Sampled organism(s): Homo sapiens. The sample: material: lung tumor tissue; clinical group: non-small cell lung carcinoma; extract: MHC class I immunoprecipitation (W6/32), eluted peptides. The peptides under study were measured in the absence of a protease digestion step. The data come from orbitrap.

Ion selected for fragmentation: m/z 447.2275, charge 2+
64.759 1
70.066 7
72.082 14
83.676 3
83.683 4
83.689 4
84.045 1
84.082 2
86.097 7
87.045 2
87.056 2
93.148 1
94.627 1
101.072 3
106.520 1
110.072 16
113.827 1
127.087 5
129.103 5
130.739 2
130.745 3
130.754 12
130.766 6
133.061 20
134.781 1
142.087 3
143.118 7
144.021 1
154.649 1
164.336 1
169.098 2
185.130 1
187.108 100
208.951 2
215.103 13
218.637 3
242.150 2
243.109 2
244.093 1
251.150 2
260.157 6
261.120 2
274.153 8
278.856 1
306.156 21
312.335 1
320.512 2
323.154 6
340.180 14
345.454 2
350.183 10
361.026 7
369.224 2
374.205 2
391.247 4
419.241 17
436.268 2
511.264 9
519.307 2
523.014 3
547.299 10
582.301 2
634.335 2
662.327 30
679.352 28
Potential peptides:
1. DVPAHLQN [99%]
PTMs: none; Precursor error: +0.2 ppm; Explained intensity: 71%; Bonds covered: 6 of 7; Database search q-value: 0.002; Protein match: PAT complex subunit CCDC47 (CCDC47, Q96A33); Protein positions: 124-131; Precursor neutral mass: 892.440 Da; Order not shown by the fragments: D1-V2
Fragment ions: a2 (187.108); y6-NH3 (662.327); y6 (679.352); internal-PAH (306.156); y1 (133.061); internal-PAHL (419.241); immonium H (110.072); immonium V (72.082); y6++ (340.180); b2 (215.103); internal-PAHLQ (547.299); y4 (511.264); immonium L/I (86.097); immonium P (70.066); immonium Q (101.072); y2-H2O (243.109); internal-HL (251.150); internal-PA (169.098); y3 (374.205); y5 (582.301); y2 (261.120); immonium N (87.056); internal-LQ (242.150); y2-NH3 (244.093); immonium Q-NH3 (84.045)